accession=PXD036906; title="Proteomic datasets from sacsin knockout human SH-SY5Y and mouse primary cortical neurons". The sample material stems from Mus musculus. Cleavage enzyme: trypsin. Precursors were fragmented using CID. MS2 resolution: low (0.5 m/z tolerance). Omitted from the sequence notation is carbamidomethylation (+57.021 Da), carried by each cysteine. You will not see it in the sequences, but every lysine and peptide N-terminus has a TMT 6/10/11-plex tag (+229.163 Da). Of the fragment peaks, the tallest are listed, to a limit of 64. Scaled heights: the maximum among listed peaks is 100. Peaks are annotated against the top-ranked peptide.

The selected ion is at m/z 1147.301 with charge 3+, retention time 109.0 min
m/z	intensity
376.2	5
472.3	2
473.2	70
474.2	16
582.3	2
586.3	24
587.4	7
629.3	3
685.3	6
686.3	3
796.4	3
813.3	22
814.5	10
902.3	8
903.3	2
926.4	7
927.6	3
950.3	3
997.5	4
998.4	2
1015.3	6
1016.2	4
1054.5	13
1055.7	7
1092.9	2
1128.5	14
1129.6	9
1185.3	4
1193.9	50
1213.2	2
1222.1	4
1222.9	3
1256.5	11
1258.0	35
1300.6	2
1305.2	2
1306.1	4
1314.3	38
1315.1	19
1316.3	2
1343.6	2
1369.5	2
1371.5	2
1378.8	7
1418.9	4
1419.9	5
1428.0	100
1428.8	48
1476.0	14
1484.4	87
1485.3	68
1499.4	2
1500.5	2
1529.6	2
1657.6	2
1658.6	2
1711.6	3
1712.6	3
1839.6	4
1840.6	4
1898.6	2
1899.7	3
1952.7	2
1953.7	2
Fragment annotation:
376.2 y_1
473.2 y_2
474.2 y_2 M+1
586.3 y_3
587.4 y_3 M+1
629.3 b_4
685.3 y_4
686.3 y_4 M+1
796.4 y_5-NH3
813.3 y_5
814.5 y_5 M+1
902.3 b_7
903.3 b_7 M+1
926.4 y_6
927.6 y_6 M+1
997.5 y_7
1054.5 y_8
1055.7 y_8 M+1
1128.5 b_9
1129.6 b_9 M+1
1193.9 b_21²⁺
1222.1 b_22²⁺
1256.5 b_11
1258.0 b_23²⁺
1305.2 b_24-H2O²⁺
1314.3 b_24²⁺
1343.6 b_12
1428.0 b_26²⁺
1476.0 y_27-NH3²⁺ or b_27-NH3²⁺
1484.4 y_27²⁺ or b_27²⁺
1657.6 b_15
1658.6 b_15 M+1
Peptide call: NEGVSSVLLGASNAEQLMENIGAIQVLPK, probability 99%
Elemental formula: C144[13C]8H257N37[15N]2O48S | Monoisotopic mass: 3438.8798 Da | Bonds covered: 14 of 28 | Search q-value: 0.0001 | Precursor neutral mass: 3438.881 Da